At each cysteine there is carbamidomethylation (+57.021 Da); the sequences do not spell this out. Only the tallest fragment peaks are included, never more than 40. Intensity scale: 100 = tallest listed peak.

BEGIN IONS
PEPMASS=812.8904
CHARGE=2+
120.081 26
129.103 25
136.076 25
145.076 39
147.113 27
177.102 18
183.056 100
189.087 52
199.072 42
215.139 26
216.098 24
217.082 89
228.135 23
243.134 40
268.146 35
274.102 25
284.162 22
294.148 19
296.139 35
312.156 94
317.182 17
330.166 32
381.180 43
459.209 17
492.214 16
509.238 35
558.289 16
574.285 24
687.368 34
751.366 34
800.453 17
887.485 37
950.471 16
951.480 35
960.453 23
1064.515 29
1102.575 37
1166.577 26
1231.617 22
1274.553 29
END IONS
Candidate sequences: {"DTIESQSLLEQSM[Oxidation]K": "very high, 99%"}
Error: +0.0 ppm
Explained intensity: 65%
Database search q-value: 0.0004
Measured neutral mass: 1623.766 Da
Assigned peaks:
147.113 y1
294.148 y2
381.180 y3
509.238 y4
751.366 y6
951.480 y8
1166.577 y10
217.082 b2
330.166 b3
459.209 b4
129.103 y1-18
317.182 y3-64
492.214 y4-17
574.285 y5-64
687.368 y6-64
800.453 y7-64
887.485 y8-64
1102.575 y10-64
1231.617 y11-64
199.072 b2-18
312.156 b3-18
189.087 a2
215.139 internal-TI
216.098 internal-SQ
243.134 internal-IE

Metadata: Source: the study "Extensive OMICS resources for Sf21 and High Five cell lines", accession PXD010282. The study covers Spodoptera frugiperda and Trichoplusia ni. Recorded for this sample: strain: Sf21; material: cells; extract: tryptic peptides, high pH reversed-phase prefractionated; method: MaxQuant Andromeda peak list, HCD FTMS. Peptides were generated by digestion with trypsin. These are deconvoluted peaks, so an ion of higher charge, the precursor included, can appear at its 1+ m/z.